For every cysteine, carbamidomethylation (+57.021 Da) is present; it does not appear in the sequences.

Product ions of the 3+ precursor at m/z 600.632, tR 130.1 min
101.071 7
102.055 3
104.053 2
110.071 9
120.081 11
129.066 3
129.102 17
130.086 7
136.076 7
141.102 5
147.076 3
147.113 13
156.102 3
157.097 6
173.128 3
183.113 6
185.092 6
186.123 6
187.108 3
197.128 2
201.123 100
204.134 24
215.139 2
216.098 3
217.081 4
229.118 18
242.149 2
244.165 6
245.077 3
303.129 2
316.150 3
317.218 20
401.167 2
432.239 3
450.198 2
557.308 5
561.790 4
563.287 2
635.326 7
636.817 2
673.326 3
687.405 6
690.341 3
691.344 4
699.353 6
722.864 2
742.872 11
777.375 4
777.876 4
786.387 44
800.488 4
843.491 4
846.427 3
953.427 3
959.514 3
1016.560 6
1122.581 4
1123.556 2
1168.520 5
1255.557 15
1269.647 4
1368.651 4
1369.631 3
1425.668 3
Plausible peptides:
#1 DLSSQFYLREEDIGK | confident
Modified residues: none
Molecular formula: C79H122N20O28
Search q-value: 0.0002
Organism: Homo sapiens
Neutral mass: 1798.874 Da
Order not fixed by the main ion series: D1-L2, R9-E11
Annotation: {"101.071": "imm. Q", "102.055": "imm. E", "120.081": "imm. F", "129.102": "y1-H2O", "130.086": "y1-NH3", "136.076": "imm. Y", "147.113": "y1", "186.123": "y2-H2O", "187.108": "y2-NH3", "201.123": "a2", "204.134": "y2", "216.098": "int. SQ", "217.081": "int. ED-CO", "229.118": "b2", "245.077": "int. ED", "303.129": "int. SSQ", "316.150": "b3", "317.218": "y3", "450.198": "int. SSQF", "561.790": "y9++", "635.326": "y10++", "699.353": "y11++", "742.872": "y12++", "777.375": "y13-H2O++", "777.876": "y13-NH3++", "786.387": "y13++", "846.427": "y7", "959.514": "y8", "1122.581": "y9", "1269.647": "y10", "1368.651": "b11"}

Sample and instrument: The analysed material came from Homo sapiens. The sample: material: brain; extract: sarkosyl-insoluble fraction; method: label-free LC-MS/MS, Q Exactive Plus. Proteolysis: trypsin. MS/MS fragmentation: HCD.